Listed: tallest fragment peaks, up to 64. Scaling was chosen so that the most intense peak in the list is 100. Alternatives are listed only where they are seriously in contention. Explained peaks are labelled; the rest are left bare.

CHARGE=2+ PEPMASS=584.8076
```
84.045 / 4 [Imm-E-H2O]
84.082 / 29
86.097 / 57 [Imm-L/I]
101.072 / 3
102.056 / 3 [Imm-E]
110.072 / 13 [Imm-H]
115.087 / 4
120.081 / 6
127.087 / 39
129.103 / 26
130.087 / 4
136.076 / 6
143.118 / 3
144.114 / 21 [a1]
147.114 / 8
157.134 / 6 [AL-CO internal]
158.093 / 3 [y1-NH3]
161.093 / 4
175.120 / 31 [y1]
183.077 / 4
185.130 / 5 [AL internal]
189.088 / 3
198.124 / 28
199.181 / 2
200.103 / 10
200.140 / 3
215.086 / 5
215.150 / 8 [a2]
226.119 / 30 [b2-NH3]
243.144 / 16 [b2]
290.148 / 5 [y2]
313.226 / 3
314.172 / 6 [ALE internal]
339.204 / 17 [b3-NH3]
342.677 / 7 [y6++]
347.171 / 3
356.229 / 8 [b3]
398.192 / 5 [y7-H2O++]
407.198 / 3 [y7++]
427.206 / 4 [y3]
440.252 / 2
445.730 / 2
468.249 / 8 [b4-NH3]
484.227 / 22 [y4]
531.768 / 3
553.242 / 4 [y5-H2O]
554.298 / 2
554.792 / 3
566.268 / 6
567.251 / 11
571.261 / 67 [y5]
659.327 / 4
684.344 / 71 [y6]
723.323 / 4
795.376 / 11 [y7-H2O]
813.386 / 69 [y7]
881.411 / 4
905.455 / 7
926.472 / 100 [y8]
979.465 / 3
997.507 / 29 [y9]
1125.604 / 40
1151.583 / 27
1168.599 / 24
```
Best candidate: K(carb)ALELSGHDR
Conf.: probable
Chemical formula: C48H81N17O17
Calculated mass: 1167.5996 Da

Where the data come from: Sample species: Enterobacter cloacae. Proteolysis: trypsin. Which instrument? Q Exactive Plus. Multiply charged fragments may be listed at their singly charged m/z, since the data were charge-deconvoluted.